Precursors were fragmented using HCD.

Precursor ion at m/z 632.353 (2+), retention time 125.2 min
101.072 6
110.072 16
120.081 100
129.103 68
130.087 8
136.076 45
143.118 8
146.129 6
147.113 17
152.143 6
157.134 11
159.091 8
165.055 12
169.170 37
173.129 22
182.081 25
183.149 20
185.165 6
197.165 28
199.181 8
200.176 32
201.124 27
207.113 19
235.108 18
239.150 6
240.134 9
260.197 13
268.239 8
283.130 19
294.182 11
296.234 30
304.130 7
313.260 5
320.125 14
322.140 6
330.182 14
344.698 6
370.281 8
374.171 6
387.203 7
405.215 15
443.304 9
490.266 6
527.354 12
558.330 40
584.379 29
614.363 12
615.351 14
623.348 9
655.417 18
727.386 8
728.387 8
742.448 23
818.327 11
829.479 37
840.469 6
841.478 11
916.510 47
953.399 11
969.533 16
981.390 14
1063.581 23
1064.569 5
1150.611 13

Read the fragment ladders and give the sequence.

For precursor m/z 632.353 and charge 2+: neutral mass 1262.691 Da.

The y series is read from the C-terminus and starts from water plus a proton (19.018):
y1 147.113: +128.095 = K
y2 260.197: +113.084 = L/I
y? 527.354: +267.157 = residues left unassigned
y? 584.379: +57.025 = G
y? 655.417: +71.038 = A
y? 742.448: +87.031 = S
y? 829.479: +87.031 = S
y? 916.510: +87.031 = S
y? 1063.581: +147.071 = F
y? 1150.611: +87.030 = S
From the last y ion to the intact peptide (MH+): 113.09 = L/I

These steps get as far as LSFSSSAG{267.157}LK, leaving the gaps open. I and L are not distinguished.

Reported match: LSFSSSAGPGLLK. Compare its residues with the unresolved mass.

Gap 267.157 -> PGL (267.158)
Peptide mass: 1262.687 Da (calculated).

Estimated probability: 99%
Interpreted peaks: 147.113 is y1 | 260.197 is y2 | 527.354 is y5 | 584.379 is y6 | 655.417 is y7 | 742.448 is y8 | 829.479 is y9 | 916.510 is y10 | 1063.581 is y11 | 1150.611 is y12 | 201.124 is b2 | 129.103 is y1-18 | 130.087 is y1-17 | 330.182 is b3-18 | 173.129 is a2 | 623.348 is precursor-18(2+) | 304.130 is int. SFS-18 | 322.140 is int. SFS | 120.081 is imm(F)